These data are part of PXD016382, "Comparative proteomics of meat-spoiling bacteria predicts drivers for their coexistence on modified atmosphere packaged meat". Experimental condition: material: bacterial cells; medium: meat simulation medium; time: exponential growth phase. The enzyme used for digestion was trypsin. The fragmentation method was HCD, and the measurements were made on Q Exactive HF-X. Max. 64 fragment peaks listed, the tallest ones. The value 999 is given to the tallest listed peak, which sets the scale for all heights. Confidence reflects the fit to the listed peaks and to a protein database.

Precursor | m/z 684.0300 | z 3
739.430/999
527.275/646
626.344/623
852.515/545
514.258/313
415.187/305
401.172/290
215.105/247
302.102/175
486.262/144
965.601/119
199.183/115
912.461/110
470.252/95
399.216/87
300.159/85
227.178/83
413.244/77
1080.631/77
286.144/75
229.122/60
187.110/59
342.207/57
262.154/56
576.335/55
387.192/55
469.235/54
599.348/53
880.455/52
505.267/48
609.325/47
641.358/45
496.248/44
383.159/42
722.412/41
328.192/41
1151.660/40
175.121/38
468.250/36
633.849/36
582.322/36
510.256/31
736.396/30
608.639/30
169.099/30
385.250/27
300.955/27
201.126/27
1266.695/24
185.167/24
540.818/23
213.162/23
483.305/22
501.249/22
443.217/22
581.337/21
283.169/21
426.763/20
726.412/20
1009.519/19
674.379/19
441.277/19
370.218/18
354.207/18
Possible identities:
1. ILPGDRVTVEM[+15.9949]SPYDLTK: 45%
Neutral mass: 2049.068 Da
What each peak is:
mz,ion
199.18,a2
227.18,b2
736.40,y6
912.46,y16++